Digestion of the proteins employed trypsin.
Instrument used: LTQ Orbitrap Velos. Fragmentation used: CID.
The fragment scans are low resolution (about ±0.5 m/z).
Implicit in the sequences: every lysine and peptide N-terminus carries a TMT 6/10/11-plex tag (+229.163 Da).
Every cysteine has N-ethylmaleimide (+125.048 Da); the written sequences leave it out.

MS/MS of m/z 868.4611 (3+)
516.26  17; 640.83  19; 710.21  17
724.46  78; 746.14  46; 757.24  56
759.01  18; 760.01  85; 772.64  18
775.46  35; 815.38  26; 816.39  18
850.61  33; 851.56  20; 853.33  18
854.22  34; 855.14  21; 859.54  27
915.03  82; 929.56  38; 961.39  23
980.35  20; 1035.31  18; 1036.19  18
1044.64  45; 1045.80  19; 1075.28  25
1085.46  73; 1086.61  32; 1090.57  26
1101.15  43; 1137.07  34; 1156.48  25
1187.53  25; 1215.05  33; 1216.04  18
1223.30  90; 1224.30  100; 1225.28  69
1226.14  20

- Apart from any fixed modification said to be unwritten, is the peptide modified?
  Nope.

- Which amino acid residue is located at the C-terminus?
  Residue: arginine (R).

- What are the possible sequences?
  1. TAMLEWEKAPLETELCR (prob. 0.99)

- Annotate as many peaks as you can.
  516.26 y3, 746.14 y5, 1085.46 y8, 1156.48 y9, 915.03 y12^2+, 1036.19 y14^2+, 1137.07 y16^2+, 775.46 b5, 961.39 b6, 1090.57 b7, 724.46 b8^2+, 760.01 b9^2+, 929.56 b12^2+, 980.35 b13^2+, 1044.64 b14^2+, 1101.15 b15^2+, 1215.05 b16^2+, 757.24 y10^2+ or b5-H2O, 1086.61 y8 isotope

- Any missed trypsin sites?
  1 (after K8).

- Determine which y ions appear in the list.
  y3, y5, y8, y9, y12, y14 and y16.